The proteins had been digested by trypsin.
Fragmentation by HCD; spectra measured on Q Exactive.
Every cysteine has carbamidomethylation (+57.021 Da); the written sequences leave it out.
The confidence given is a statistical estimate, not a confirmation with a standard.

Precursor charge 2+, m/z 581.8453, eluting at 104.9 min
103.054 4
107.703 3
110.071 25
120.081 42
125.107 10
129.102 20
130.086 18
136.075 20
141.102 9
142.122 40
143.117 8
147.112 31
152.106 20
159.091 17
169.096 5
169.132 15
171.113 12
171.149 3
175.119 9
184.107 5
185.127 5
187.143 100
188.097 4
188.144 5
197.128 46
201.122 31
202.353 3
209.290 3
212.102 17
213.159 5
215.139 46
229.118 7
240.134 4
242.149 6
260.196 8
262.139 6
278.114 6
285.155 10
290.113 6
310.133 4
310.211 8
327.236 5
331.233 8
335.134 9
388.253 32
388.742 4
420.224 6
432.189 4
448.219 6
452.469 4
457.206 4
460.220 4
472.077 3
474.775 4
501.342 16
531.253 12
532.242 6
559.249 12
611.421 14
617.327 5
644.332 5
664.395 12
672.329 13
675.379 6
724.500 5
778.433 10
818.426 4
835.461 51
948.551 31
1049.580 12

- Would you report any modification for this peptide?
  No, none.

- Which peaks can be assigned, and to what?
  147.112 [y1]; 260.196 [y2]; 331.233 [y3]; 388.253 [y4]; 501.342 [y5]; 664.395 [y6]; 778.433 [y7]; 835.461 [y8]; 948.551 [y9]; 474.775 [y9(2+)]; 1049.580 [y10]; 215.139 [b2]; 129.102 [y1-18]; 130.086 [y1-17]; 818.426 [y8-17]; 197.128 [b2-18]; 310.211 [b3-18]; 644.332 [b6-18]; 187.143 [a2]; 143.117 [internal-LG-28]; 171.113 [internal-LG]; 185.127 [internal-AI]; 242.149 [internal-IGA]; 278.114 [internal-NY]; 285.155 [internal-LGN]; 335.134 [internal-GNY]; 448.219 [internal-LGNY]; 136.075 [Y immonium]

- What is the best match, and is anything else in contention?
  #1 LTLGNYIGAIK 99%

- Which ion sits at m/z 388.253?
  The signal at m/z 388.253 is annotated y4: the last 4 residues (GAIK), charge 1+.

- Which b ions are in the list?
  b2.

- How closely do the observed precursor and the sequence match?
  The expected m/z is 581.8452, making the error +0.2 ppm.